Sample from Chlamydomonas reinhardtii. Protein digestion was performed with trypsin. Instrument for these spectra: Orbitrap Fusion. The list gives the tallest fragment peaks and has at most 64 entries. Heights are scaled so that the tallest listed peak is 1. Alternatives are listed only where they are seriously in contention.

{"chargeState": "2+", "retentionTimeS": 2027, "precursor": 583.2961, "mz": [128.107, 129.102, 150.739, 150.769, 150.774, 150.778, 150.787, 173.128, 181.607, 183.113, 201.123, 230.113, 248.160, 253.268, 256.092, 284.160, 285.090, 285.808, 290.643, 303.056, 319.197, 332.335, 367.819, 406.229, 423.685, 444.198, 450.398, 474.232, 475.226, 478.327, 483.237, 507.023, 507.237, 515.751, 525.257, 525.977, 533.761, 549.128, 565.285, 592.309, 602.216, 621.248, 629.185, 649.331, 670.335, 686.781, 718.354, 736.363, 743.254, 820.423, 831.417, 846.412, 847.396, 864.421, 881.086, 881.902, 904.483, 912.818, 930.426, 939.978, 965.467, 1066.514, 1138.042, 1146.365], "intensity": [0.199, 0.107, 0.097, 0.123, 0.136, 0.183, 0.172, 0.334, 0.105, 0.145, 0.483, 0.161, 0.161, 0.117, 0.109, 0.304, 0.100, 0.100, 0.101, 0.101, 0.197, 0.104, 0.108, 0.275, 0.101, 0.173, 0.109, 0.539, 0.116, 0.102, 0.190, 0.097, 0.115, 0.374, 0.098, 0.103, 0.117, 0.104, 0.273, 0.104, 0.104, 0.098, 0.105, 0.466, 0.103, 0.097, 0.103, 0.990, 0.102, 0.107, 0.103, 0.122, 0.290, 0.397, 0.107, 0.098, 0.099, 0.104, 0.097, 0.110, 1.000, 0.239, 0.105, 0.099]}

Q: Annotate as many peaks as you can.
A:
m/z 129.102: y1-18
m/z 173.128: a2
m/z 183.113: b2-18
m/z 201.123: b2
m/z 230.113: int. TQ
m/z 248.160: y2
m/z 284.160: b3-18
m/z 319.197: y3
m/z 406.229: y4
m/z 474.232: y9-18^2+
m/z 483.237: y9^2+
m/z 533.761: y10^2+
m/z 592.309: y5
m/z 649.331: y6
m/z 718.354: y7-18
m/z 736.363: y7
m/z 846.412: y8-18
m/z 847.396: b8
m/z 864.421: y8
m/z 965.467: y9
m/z 1066.514: y10

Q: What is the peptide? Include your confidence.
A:
* VTTQSGWSATK (confidence 99%)

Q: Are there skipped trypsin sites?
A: None.